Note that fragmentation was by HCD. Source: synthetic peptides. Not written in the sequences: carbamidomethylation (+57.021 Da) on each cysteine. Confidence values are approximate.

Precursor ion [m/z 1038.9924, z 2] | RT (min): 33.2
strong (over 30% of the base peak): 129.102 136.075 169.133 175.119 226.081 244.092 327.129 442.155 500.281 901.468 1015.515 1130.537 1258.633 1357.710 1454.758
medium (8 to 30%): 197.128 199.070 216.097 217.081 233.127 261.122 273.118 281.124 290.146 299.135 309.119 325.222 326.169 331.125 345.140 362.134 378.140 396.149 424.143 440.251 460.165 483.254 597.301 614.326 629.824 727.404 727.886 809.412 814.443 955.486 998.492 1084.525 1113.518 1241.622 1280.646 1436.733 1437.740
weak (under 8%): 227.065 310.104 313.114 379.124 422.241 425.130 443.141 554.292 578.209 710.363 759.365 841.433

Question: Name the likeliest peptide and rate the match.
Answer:
1. ENTDYPVKDNSSLNPLDR (0.99)

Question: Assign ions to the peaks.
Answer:
175.119,y(1)
290.146,y(2)
500.281,y(4)
614.326,y(5)
727.404,y(6)
814.443,y(7)
901.468,y(8)
1015.515,y(9)
1130.537,y(10)
1258.633,y(11)
629.824,y(11)(2+)
1357.710,y(12)
1454.758,y(13)
727.886,y(13)(2+)
809.412,y(14)(2+)
244.092,b(2)
345.140,b(3)
460.165,b(4)
273.118,y(2)-NH3
483.254,y(4)-NH3
597.301,y(5)-NH3
998.492,y(9)-NH3
1113.518,y(10)-NH3
1241.622,y(11)-NH3
1436.733,y(13)-H2O
1437.740,y(13)-NH3
226.081,b(2)-H2O
227.065,b(2)-NH3
327.129,b(3)-H2O
442.155,b(4)-H2O
443.141,b(4)-NH3
216.097,a(2)
169.133,PV-CO internal
197.128,PV internal
199.070,TD-H2O internal
217.081,TD internal
233.127,YP-CO internal
261.122,YP internal
313.114,NTD-H2O internal
325.222,PVK internal
326.169,PLD internal
331.125,NTD internal
440.251,PVKD internal
554.292,PVKDN internal
136.075,Imm-Y